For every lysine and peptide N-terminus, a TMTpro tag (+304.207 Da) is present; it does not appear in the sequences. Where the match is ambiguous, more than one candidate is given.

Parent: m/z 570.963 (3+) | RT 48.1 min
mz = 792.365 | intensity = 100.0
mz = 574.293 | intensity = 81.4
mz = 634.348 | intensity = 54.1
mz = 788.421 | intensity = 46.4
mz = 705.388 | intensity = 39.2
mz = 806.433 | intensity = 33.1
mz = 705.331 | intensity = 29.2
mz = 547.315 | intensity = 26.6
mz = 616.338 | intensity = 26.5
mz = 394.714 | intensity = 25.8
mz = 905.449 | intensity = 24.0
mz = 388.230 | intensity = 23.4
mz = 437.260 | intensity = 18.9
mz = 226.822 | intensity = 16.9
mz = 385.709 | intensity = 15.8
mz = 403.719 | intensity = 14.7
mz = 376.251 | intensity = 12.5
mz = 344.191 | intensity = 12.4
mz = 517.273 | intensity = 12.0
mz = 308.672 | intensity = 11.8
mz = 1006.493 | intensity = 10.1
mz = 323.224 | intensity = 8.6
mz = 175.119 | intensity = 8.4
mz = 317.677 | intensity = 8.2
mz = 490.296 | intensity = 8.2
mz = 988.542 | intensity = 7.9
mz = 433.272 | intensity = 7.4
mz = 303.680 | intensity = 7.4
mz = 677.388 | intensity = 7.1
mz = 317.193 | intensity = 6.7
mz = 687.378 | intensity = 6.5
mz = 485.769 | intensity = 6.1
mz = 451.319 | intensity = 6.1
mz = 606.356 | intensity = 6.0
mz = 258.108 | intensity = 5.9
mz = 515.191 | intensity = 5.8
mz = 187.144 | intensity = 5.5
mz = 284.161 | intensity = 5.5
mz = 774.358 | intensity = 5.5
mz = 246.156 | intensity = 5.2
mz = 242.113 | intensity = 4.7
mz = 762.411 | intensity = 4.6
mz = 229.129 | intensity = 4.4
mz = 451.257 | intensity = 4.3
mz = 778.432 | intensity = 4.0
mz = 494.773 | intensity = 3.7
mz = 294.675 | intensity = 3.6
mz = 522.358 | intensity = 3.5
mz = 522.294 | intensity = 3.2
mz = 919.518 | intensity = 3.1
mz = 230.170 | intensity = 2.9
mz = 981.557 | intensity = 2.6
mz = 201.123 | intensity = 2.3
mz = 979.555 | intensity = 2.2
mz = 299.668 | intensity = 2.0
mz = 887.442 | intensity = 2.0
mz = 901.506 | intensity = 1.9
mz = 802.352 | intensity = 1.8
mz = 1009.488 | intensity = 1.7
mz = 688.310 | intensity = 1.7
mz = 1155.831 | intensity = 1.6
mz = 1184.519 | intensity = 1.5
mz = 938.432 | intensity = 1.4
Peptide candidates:
* AGGGSATLSMGQ(deam)AAAR (almost certain)
PTMs: deamidation on Q12
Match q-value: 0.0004
Stretches of unproven order: none
Annotation: 175.119 y_1; 201.123 int(LS); 229.129 y_2-NH3; 246.156 y_2; 258.108 int(GQ(deam)A); 317.193 y_3; 376.251 b_1; 388.230 y_4; 433.272 b_2; 490.296 b_3; 517.273 y_5; 547.315 b_4; 574.293 y_6; 606.356 a_5; 616.338 b_5-H2O; 634.348 b_5; 677.388 a_6; 687.378 b_6-H2O; 688.310 y_7-NH3; 705.331 y_7; 705.388 b_6; 774.358 y_8-H2O; 778.432 a_7; 788.421 b_7-H2O; 792.365 y_8; 806.433 b_7; 887.442 y_9-H2O; 901.506 b_8-H2O; 905.449 y_9; 919.518 b_8; 988.542 b_9-H2O; 1006.493 y_10

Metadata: Protease used: trypsin. Note that the instrument was Orbitrap Fusion Lumos.